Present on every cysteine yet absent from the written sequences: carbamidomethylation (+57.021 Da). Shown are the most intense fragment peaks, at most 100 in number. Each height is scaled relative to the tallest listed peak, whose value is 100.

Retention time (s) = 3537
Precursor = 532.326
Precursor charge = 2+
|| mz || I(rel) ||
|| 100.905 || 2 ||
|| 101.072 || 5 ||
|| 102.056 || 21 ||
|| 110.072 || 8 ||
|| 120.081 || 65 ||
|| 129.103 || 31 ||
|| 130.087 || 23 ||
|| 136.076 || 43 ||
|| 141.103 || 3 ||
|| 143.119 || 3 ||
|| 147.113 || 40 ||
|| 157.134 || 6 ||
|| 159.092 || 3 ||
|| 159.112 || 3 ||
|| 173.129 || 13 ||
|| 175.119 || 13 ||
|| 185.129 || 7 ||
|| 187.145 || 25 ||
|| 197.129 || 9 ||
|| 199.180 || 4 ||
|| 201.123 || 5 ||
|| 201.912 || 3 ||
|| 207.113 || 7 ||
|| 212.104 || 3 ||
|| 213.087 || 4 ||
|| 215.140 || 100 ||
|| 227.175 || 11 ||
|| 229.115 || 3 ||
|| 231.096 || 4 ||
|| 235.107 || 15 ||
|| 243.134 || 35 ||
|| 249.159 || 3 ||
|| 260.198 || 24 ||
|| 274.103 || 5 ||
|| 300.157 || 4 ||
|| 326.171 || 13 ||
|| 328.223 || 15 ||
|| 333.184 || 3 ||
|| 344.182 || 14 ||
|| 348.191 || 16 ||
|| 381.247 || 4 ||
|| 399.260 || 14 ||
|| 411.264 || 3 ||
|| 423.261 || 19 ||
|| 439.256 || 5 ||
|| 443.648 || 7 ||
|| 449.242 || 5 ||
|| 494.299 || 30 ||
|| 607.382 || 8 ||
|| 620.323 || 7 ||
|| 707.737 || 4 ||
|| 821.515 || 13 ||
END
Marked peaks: 147.113: y1 +K, 260.198: y2 +L, 423.261: y3 +Y, 494.299: y4 +A, 607.382: y5 +I, 821.515: y7 +TL, 411.264: y7++, 243.134: b2 +IE, 344.182: b3 +T, 129.103: y1-H2O, 130.087: y1-NH3, 326.171: b3-H2O, 439.256: b4-H2O, 215.140: a2, 157.134: int IA-CO, 185.129: int IA, 199.180: int LI-CO, 207.113: int AY-CO, 213.087: int ET-H2O, 227.175: int LI, 231.096: int ET, 235.107: int AY, 328.223: int TLI, 348.191: int IAY, 399.260: int TLIA, 102.056: immonium E, 136.076: immonium Y
Interpretation: IETLIAYLK (0.99)
Mods: none
Formula: C51H86N10O14
Matched intensity: 72%
Bonds covered: 7 of 8
Protein match: Uncharacterized protein (HMPREF9195_01001, A0AA87TF74)
Location: 971-979

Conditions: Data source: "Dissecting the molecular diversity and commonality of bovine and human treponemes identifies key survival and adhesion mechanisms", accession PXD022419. The sample: material: cell pellet. Digestion protease: trypsin. The data come from Q Exactive.